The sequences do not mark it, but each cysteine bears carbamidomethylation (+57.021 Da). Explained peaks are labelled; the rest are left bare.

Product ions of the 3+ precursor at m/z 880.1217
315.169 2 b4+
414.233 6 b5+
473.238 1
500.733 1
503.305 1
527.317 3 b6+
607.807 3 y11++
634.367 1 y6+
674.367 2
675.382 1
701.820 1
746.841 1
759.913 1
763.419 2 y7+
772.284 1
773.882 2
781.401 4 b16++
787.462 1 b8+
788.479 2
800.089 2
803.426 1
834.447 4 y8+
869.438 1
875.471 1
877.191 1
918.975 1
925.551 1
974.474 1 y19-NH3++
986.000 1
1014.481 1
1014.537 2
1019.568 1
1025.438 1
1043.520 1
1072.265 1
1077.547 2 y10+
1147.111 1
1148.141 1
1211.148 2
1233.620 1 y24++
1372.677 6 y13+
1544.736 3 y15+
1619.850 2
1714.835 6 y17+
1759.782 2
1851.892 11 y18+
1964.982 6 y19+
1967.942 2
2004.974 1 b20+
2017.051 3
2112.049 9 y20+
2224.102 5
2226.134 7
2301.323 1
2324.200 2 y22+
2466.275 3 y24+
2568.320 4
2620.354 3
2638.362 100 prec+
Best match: ATAAVIFLHGLGDTGHGWAEAFAGIR (near certain)
Molecular formula: C121H180N34O33
Calculated mass: 2637.3452 Da
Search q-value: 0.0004
Protein: Acyl-protein thioesterase 1 (LYPLA1, O75608)
Residues: 20-45
Taxon: Homo sapiens
Measured neutral mass: 2637.343 Da
Residues the ladder does not order: A1-T2, G10-L11, G12-D13, T14-G15, G17-W18, A21-R26

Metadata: The sample originates from Homo sapiens. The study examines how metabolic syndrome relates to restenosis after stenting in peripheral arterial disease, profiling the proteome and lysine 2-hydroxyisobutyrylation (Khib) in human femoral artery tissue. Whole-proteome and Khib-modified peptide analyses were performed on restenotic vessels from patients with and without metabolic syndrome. The proteins underwent trypsin digestion. Tandem mass spectra were obtained on timsTOF Pro. Fragment peaks have been charge-reduced to 1+ wherever their charge could be determined.